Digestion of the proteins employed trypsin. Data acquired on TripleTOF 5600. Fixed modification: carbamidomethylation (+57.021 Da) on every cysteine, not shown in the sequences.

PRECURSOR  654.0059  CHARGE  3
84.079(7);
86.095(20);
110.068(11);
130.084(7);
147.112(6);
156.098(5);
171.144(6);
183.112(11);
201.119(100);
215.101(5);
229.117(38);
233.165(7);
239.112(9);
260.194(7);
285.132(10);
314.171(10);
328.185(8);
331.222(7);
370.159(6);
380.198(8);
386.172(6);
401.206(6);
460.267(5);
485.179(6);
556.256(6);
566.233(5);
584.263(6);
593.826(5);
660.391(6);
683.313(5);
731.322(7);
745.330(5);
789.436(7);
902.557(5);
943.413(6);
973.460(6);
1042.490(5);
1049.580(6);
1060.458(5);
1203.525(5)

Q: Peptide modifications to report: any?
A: No, nothing to report.

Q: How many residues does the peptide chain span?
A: Residues: 17.

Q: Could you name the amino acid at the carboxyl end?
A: K (lysine).

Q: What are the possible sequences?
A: DLVVDMTHFIESLEAIK
Confidence: very high, 99%

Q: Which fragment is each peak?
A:
| m/z | ion |
|---|---|
| 147.112 | y1 |
| 260.194 | y2 |
| 460.267 | y4 |
| 660.391 | y6 |
| 789.436 | y7 |
| 1049.580 | y9 |
| 593.826 | y10^2 |
| 229.117 | b2 |
| 328.185 | b3 |
| 130.084 | y1-NH3 |
| 201.119 | a2 |
| 314.171 | int. VVD |
| 485.179 | int. DMTH |
| 84.079 | imm K-NH3 |
| 86.095 | imm L/I |
| 110.068 | imm H |

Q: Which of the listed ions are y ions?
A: y1, y2, y4, y6, y7, y9 and y10.

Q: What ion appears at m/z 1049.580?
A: m/z 1049.580 corresponds to y9, i.e. the last 9 residues (FIESLEAIK), charge 1+.